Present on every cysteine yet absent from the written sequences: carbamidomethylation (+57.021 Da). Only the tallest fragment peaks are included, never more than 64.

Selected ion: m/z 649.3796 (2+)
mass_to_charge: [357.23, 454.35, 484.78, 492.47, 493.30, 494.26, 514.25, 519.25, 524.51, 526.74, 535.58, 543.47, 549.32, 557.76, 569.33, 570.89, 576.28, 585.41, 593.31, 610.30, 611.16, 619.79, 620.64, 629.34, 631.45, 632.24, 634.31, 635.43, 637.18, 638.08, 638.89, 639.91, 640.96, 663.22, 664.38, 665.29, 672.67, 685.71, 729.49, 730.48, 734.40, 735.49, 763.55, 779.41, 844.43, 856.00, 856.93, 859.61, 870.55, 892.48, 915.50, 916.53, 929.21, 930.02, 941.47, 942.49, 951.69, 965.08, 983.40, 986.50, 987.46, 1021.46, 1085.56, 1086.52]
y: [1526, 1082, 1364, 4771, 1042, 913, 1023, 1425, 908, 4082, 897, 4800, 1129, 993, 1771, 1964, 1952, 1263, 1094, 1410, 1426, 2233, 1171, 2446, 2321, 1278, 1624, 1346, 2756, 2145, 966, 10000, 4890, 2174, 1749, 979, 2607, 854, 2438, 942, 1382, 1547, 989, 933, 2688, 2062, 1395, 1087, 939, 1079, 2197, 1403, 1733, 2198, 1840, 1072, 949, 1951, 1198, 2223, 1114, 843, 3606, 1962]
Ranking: {"IVVAADPFGAPLK": "near certain"}
Mods: none
Formula: C62H100N14O16
From protein: Uncharacterized protein (KP509_23G016600, A0A8T2RZE3)
Location: 9-21
Taxon: Ceratopteris richardii
Observed mass: 1296.745 Da
Order taken from the database: I1-V2, P7-G9, P11-K13
Interpreted peaks:
357.23	y3
454.35	b5
543.47	y11^2
569.33	b6
639.91	precursor-H2O^2
729.49	y7
730.48	y7 iso1
844.43	y8
870.55	b9
915.50	y9
916.53	y9 iso1
941.47	b10
942.49	b10 iso1
986.50	y10
987.46	y10 iso1
1085.56	y11
1086.52	y11 iso1

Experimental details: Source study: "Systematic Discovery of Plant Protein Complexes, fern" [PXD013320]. Sample organism: Ceratopteris richardii. Recorded for this sample: run type: fraction series; material: frond extract; extract: native extract, size exclusion chromatography. The sample was digested using trypsin. Note that the instrument was Orbitrap Fusion. Low-resolution MS/MS; allow 0.5 m/z on fragment masses.